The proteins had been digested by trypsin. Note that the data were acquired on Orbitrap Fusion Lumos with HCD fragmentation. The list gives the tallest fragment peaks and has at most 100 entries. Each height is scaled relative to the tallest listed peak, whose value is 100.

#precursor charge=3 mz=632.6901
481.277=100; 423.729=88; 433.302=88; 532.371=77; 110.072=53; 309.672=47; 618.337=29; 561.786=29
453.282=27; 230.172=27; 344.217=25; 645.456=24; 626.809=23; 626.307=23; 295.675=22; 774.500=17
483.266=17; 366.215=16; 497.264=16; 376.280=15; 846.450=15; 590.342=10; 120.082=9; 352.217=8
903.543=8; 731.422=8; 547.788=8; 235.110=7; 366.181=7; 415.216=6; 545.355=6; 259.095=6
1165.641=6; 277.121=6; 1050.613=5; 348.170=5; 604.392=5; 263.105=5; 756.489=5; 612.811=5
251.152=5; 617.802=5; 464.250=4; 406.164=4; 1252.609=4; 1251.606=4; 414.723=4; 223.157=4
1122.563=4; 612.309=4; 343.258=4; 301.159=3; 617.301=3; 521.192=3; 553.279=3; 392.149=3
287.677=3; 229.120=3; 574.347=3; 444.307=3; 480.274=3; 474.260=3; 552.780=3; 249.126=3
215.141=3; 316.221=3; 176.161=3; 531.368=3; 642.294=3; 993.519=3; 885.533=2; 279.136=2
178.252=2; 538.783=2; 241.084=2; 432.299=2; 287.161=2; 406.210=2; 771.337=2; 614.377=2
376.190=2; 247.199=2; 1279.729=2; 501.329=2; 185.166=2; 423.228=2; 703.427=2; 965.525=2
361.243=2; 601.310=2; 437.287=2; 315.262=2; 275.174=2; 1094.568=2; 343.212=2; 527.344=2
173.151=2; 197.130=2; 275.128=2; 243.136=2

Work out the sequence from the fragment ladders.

The precursor at m/z 632.6901 with charge 3+ has a neutral mass of 1895.048 Da.

We read the y series from the C-terminus, starting from water plus a proton (19.018):
y1 376.280: +357.262 = K(+229.16)
y2 433.302: +57.022 = G
y3 532.371: +99.069 = V
y4 645.456: +113.085 = L/I
y5 774.500: +129.044 = E
y6 903.543: +129.043 = E
y7 1050.613: +147.070 = F
y8 1165.641: +115.028 = D
Between the last y ion and the whole peptide (MH+): 730.41 = a stretch of undetermined residues

We read the b series from the N-terminus, starting from a proton (1.007):
b1 344.217: +343.210 = N with the terminal +229.16
b2 481.277: +137.060 = H
b3 618.337: +137.060 = H
b4 731.422: +113.085 = L/I
b5 846.450: +115.028 = D
b6 993.519: +147.069 = F
b7 1122.563: +129.044 = E
b8 1251.606: +129.043 = E

Sequence matched: [TMT6plex]-NHHLDFEEIVGK[TMT6plex] (theoretical mass 1895.031 Da). These steps cannot tell L from I.

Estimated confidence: 0.99
Labelled peaks: 110.072 -> immonium H | 120.082 -> immonium F | 215.141 -> internal EI-CO | 223.157 -> internal HL-CO | 229.120 -> internal LD | 230.172 -> cleaved tag | 235.110 -> internal DF-CO | 241.084 -> internal EE-H2O | 243.136 -> internal EI | 249.126 -> internal FE-CO | 251.152 -> internal HL | 259.095 -> internal EE | 263.105 -> internal DF | 275.128 -> internal HH | 277.121 -> internal FE | 301.159 -> b3-NH3^2 | 309.672 -> b3^2 | 316.221 -> a1 | 344.217 -> b1 | 366.181 -> internal HLD | 366.215 -> b4^2 | 376.190 -> internal LDF | 376.280 -> y1 | 392.149 -> internal DFE | 406.164 -> internal FEE | 414.723 -> b5-H2O^2 | 415.216 -> b5-NH3^2 | 423.729 -> b5^2 | 433.302 -> y2 | 453.282 -> a2 | 464.250 -> b2-NH3 | 481.277 -> b2 | 497.264 -> b6^2 | 521.192 -> internal DFEE | 532.371 -> y3 | 552.780 -> b7-H2O^2 | 553.279 -> b7-H2O^2 M+1 | 561.786 -> b7^2 | 590.342 -> a3 | 601.310 -> b3-NH3 | 617.301 -> b8-H2O^2 | 617.802 -> b8-H2O^2 M+1 | 618.337 -> b3 | 626.307 -> b8^2 | 626.809 -> b8^2 M+1 | 645.456 -> y4 | 703.427 -> a4 | 731.422 -> b4 | 756.489 -> y5-H2O | 774.500 -> y5 | 846.450 -> b5 | 885.533 -> y6-H2O | 903.543 -> y6 | 965.525 -> a6 | 993.519 -> b6 | 1050.613 -> y7 | 1094.568 -> a7 | 1122.563 -> b7 | 1165.641 -> y8 | 1251.606 -> b8 | 1252.609 -> b8 M+1